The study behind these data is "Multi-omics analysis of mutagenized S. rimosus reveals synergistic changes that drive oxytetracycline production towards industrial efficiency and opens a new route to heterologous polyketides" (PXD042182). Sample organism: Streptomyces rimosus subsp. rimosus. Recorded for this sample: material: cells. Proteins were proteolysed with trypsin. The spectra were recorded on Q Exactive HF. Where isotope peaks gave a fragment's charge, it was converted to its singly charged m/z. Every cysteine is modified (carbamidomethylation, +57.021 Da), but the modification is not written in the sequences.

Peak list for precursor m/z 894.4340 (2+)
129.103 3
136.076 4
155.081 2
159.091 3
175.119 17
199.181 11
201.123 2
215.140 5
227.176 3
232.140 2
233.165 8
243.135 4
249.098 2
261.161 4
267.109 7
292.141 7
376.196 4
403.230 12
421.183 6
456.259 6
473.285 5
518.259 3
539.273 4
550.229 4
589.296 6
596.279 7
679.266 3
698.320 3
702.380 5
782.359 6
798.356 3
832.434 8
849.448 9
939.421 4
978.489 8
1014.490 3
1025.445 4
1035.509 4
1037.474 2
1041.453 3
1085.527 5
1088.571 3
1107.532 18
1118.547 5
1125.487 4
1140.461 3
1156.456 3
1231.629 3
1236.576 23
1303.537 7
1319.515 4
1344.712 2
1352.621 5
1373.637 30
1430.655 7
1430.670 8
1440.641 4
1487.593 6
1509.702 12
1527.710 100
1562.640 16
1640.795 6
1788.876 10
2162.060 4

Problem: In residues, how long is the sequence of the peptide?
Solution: Residue count: 15.

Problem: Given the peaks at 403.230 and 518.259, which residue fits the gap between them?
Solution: The two peaks differ by 115.029; this matches aspartate (D), residue mass 115.027.

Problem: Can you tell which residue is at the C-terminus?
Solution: Residue: arginine (R).

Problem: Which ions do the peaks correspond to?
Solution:
175.119  y1
403.230  y3
518.259  y4
589.296  y5
702.380  y6
849.448  y7
978.489  y8
1107.532  y9
1236.576  y10
1373.637  y11
1430.655  y12
1527.710  y13
1640.795  y14
261.161  b2
939.421  b8
1509.702  y13-H2O
233.165  a2
155.081  internal PG
249.098  internal HE-H2O
267.109  internal HE
292.141  internal PGH
421.183  internal PGHE
550.229  internal PGHEE
679.266  internal PGHEEE

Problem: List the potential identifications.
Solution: FLPGHEEEFLADLDR (99%)